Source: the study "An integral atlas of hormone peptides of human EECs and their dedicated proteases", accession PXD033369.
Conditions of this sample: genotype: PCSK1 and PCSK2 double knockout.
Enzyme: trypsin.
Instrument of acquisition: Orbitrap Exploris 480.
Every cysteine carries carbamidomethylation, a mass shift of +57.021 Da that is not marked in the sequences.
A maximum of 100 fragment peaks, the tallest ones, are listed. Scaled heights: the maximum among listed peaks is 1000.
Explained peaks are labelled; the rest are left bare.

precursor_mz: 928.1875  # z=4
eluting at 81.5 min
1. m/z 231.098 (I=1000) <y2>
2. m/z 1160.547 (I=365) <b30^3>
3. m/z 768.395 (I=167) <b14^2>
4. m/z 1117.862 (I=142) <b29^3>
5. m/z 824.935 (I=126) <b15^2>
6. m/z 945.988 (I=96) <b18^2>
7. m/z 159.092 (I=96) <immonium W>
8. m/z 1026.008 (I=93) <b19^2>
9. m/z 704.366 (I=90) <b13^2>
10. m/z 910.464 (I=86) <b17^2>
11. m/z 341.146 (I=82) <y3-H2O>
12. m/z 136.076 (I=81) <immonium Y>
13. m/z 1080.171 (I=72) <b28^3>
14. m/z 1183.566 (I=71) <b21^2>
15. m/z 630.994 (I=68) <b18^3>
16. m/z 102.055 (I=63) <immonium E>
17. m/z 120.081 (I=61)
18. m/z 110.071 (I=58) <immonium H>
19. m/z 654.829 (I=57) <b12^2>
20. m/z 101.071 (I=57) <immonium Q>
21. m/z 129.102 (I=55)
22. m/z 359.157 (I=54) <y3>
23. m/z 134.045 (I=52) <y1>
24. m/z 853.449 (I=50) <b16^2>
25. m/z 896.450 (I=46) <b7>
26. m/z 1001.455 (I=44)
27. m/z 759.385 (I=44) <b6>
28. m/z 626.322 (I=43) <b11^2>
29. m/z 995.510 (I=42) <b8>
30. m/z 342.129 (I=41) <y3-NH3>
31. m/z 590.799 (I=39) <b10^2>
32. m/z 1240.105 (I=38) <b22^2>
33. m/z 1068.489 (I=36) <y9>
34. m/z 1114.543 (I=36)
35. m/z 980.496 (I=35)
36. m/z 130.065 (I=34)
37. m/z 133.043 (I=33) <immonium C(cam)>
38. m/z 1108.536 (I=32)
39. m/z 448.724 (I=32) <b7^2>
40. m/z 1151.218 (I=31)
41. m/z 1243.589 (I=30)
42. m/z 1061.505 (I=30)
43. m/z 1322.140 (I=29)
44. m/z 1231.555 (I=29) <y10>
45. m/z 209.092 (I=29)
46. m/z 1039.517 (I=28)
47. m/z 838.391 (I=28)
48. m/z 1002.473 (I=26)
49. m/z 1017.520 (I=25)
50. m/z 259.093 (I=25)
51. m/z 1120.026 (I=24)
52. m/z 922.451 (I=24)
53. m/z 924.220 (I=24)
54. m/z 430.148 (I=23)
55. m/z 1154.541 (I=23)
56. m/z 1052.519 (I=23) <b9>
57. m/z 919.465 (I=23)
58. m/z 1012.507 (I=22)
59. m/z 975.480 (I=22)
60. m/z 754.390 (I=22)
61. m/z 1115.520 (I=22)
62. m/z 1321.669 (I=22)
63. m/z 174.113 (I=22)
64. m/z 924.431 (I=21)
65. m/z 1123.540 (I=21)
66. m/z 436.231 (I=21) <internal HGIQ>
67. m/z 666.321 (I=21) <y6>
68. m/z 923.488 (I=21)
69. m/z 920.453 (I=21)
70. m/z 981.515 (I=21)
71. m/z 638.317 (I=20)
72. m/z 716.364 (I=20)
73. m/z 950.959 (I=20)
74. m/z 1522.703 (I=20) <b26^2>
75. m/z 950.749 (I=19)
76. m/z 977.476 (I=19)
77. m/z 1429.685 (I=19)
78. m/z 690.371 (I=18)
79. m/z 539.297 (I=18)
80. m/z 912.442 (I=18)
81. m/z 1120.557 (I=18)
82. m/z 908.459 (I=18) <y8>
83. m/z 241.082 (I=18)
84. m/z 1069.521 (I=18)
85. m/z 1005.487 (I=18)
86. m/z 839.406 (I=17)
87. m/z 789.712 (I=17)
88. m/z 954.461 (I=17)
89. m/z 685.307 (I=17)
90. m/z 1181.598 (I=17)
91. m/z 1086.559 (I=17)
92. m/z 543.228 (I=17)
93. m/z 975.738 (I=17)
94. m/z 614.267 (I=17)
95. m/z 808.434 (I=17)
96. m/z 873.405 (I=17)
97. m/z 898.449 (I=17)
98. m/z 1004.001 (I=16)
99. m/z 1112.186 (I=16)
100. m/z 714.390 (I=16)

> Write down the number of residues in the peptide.
A total of 32 residues.

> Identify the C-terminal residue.
Aspartate, D.

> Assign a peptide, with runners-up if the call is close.
RECISIHVGQAGVQIGNACWELYCLEHGIQPD - 99%